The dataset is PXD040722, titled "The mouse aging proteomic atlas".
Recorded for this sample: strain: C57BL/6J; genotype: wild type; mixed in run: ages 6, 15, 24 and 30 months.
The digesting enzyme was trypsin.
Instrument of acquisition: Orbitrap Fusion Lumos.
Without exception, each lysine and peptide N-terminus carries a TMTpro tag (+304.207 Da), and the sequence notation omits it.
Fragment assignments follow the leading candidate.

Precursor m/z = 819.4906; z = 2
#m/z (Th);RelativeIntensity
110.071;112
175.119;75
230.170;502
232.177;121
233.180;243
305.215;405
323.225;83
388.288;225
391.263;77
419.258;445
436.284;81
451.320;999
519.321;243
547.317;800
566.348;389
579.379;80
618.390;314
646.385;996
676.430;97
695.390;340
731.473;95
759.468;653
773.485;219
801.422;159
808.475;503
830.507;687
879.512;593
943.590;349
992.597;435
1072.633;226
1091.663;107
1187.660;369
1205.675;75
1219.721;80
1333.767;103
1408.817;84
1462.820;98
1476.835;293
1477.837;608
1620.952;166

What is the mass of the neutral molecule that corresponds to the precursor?
Taking the proton mass 1.00728 off the m/z and then multiplying by 2 gives 1636.967 Da.

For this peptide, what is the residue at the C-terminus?
K = lysine.

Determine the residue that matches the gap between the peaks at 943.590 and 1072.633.
The gap is 129.043, which matches glutamate (E), residue mass 129.043.

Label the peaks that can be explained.
451.320 y1, 566.348 y2, 695.390 y3, 808.475 y4, 879.512 y5, 992.597 y6, 1091.663 y7, 1219.721 y8, 419.258 b1, 547.317 b2, 646.385 b3, 759.468 b4, 830.507 b5, 943.590 b6, 1072.633 b7, 1187.660 b8, 391.263 a1, 519.321 a2, 618.390 a3, 731.473 a4, 305.215 cleaved tag

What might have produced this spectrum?
NQVLALEDK (99%)

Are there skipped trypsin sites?
There are none.

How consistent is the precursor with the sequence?
The calculated m/z equals 819.4895; accordingly, the error equals +1.3 ppm.

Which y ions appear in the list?
y1, y2, y3, y4, y5, y6, y7 and y8.